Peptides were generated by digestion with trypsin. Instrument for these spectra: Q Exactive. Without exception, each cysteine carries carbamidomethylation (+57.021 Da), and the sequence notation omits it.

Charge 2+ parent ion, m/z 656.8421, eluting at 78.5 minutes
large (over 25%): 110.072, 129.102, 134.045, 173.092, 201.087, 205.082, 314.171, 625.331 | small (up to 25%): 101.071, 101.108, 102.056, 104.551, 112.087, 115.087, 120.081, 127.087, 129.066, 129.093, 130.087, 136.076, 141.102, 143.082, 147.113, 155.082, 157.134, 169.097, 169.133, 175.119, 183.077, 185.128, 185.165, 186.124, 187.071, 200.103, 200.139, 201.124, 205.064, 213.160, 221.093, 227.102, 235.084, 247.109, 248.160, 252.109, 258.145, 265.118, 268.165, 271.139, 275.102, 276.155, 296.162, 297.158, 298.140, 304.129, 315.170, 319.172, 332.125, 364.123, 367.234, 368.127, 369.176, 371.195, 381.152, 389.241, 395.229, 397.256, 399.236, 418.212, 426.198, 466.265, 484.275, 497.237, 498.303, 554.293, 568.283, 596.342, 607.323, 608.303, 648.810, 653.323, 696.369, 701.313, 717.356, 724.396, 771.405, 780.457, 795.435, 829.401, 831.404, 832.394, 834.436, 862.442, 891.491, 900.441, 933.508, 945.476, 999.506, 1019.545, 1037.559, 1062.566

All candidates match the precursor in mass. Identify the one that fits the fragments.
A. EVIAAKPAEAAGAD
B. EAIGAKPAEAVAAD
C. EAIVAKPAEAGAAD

Which one? C, EAIVAKPAEAGAAD. b and y ions matched: 7 for A, 7 for B and 11 for C.

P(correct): 99%
Ions assigned: 201.087 = b(2), 205.082 = y(2), 314.171 = b(3), 173.092 = a(2), 134.045 = y(1), 183.077 = b(2)-H2O, 296.162 = b(3)-H2O, 298.140 = int PAE, 200.103 = int AGA, 395.229 = b(4)-H2O, 701.313 = y(8), 102.056 = a(1), 369.176 = int PAEA, 497.237 = int PAEAGA, 1019.545 = b(11)-H2O, 829.401 = y(9), 1037.559 = b(11), 900.441 = y(10), 999.506 = y(11), 426.198 = int PAEAG, 466.265 = b(5)-H2O, 187.071 = y(2)-H2O, 891.491 = b(9)-H2O, 271.139 = int AGAA, 484.275 = b(5), 780.457 = b(8), 101.108 = imm. K